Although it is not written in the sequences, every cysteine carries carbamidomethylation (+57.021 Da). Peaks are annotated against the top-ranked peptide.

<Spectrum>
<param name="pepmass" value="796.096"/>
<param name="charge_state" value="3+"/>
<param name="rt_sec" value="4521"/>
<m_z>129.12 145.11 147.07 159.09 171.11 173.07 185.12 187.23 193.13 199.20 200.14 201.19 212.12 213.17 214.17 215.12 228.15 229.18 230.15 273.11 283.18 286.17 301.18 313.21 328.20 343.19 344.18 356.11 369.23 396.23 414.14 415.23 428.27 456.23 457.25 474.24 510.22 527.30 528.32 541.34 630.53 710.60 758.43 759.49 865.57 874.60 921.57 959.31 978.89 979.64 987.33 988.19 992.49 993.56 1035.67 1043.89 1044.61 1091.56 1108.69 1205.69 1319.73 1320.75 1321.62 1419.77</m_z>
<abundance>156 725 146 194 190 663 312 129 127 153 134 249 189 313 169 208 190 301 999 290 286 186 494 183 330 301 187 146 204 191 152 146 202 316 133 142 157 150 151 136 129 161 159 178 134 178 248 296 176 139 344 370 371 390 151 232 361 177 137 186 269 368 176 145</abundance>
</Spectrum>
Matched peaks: y1 (147.07); y4 (474.24); y5 (630.53); y6 (758.43); y7 (921.57); y8 (992.49); y9 (1091.56); y10 (1205.69); y11 (1319.73); y13^2+ (759.49); y18^2+ (987.33); y19^2+ (1043.89); b2 (173.07); b3 (230.15); b4 (301.18); b5 (414.14); b7 (528.32); y1-H2O (129.12); y4-H2O (456.23); b3-H2O (212.12); b4-H2O (283.18); b5-H2O (396.23); b7-H2O (510.22); a2 (145.11)
Top candidate: TAGALGGIDIVVNNVAYQRPTEK - 0.99
Bonds covered: 15 of 22
Protein: Short-chain dehydrogenase/reductase SDR (MSMEI_1739, I7G4W0)
Position in protein: 122-144
Organism: Mycolicibacterium smegmatis
Residues the ladder does not order: T1-A2, I8-I10, P20-E22

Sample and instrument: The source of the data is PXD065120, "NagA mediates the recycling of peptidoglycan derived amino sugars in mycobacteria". The sample under study is from Mycolicibacterium smegmatis. Conditions of this sample: material: whole cells; medium: Middlebrook 7H9; time: mid-exponential phase (OD600 0.8); genotype: wild type. Proteins were subjected to digestion with trypsin. Measured on Orbitrap Fusion. MS2 resolution: low (0.5 m/z tolerance).